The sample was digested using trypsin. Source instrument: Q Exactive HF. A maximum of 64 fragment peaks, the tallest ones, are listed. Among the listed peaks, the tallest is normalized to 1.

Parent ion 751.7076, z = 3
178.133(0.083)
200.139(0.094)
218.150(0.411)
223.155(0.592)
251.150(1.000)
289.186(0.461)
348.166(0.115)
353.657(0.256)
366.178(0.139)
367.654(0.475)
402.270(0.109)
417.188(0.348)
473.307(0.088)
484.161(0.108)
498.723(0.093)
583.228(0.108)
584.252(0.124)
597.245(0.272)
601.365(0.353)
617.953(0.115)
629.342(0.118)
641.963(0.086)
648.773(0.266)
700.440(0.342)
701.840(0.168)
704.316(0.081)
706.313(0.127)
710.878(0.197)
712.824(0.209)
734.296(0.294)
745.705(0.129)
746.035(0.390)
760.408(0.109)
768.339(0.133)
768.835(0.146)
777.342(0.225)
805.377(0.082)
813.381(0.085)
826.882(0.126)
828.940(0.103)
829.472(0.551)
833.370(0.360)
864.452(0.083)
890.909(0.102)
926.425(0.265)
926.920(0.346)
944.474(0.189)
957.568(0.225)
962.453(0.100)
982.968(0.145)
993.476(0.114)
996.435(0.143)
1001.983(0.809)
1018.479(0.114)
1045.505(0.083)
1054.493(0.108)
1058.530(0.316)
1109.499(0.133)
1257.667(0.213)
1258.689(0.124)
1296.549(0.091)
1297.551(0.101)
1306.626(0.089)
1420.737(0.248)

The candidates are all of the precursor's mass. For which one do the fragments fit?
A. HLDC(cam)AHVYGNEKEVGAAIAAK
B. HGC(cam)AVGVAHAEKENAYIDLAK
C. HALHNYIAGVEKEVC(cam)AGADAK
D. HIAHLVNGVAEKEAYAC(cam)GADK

Answer A: HLDC(cam)AHVYGNEKEVGAAIAAK.

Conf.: 99%
Peak annotations:
200.139	y2-H2O
218.150	y2
223.155	a2
251.150	b2
289.186	y3
348.166	b3-H2O
366.178	b3
367.654	b6^2
402.270	y4
417.188	b7^2
473.307	y5
484.161	internal DC(cam)AH
498.723	b8^2
584.252	b10^2
597.245	b5
601.365	y7
629.342	y13^2
648.773	b11^2
700.440	y8
704.316	b12-NH3^2
706.313	a6
710.878	y14^2
712.824	b12^2
734.296	b6
745.705	prec-H2O^3
746.035	prec-NH3^3
760.408	y15^2
768.339	b13-H2O^2
768.835	b13-NH3^2
777.342	b13^2
805.377	a7
826.882	b14^2
828.940	y16^2
829.472	y9
833.370	b7
864.452	y17^2
890.909	b16^2
926.425	b17^2
926.920	b17^2+i
944.474	y18^2
957.568	y10
982.968	b18^2
993.476	y19-NH3^2
996.435	b8
1001.983	y19^2
1018.479	b19^2
1045.505	b20-NH3^2
1058.530	y20^2
1257.667	y13
1296.549	b11
1297.551	b11+i
1420.737	y14